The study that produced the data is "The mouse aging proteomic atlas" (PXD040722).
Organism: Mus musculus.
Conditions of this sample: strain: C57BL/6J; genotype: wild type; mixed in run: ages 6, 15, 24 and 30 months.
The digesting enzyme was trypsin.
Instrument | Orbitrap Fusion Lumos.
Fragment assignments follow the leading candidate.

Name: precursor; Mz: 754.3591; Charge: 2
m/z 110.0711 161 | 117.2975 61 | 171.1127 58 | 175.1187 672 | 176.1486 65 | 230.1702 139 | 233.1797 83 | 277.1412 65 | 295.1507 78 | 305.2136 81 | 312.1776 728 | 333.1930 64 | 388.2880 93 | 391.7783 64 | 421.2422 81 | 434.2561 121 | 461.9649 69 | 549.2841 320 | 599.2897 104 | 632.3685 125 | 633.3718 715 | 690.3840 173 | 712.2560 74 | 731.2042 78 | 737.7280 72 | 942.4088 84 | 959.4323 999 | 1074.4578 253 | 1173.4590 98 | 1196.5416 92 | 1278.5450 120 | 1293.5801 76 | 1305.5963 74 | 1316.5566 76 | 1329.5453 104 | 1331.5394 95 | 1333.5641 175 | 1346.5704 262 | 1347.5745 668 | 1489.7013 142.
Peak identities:
imm(H)	110.0711
y1	175.1187
y2-NH3	295.1507
tag ion	305.2136
y2	312.1776
b1	434.2561
b2	549.2841
y5	599.2897
y8-NH3	942.4088
y8	959.4323
y9	1074.4578
b8	1196.5416
Candidates:
* (tmtpro)-EDGTW(ox)GTEHR (prob. 70%)
* anything else (prob. 30%)
Neutral mass: 1506.704 Da